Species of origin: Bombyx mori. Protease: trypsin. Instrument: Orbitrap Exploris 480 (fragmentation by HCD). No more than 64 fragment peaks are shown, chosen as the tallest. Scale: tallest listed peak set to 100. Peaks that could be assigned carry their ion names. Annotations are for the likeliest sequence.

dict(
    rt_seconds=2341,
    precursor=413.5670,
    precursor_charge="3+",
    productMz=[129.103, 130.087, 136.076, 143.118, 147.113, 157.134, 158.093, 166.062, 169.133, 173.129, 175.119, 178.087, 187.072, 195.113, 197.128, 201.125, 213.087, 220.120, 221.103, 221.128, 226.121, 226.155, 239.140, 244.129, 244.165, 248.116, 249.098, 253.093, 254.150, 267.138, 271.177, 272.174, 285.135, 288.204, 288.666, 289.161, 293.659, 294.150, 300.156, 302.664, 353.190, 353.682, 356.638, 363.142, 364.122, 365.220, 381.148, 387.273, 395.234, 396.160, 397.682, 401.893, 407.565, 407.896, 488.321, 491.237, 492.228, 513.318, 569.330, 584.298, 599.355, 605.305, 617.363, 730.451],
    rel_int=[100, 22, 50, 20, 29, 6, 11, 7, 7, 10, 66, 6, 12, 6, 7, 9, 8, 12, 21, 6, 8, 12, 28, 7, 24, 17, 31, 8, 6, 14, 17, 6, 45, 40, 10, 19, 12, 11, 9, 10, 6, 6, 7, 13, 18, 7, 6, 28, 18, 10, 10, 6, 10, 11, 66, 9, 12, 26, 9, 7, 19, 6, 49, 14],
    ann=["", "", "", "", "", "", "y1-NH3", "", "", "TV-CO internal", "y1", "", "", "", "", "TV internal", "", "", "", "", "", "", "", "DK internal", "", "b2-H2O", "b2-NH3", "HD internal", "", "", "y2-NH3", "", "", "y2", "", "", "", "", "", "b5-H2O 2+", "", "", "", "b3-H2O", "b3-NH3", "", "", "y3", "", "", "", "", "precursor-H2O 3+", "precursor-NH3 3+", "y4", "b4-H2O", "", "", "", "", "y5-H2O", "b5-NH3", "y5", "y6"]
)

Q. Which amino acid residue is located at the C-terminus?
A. The residue is arginine (R).

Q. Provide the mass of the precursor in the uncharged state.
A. Take the m/z, subtract 1.00728, multiply what remains by 3, and you get 1237.679 Da.

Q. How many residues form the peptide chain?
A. It has 10 residues.

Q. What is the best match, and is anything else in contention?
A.
#1 QHDKLETVLR (prob. 0.99)

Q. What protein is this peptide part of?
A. Protein transport protein Sec24C (A0A8R2M7U5), residues 1221 to 1230.

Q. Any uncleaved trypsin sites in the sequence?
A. Count: 1. Location: after K4.

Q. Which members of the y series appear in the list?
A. y1, y2, y3, y4, y5 and y6.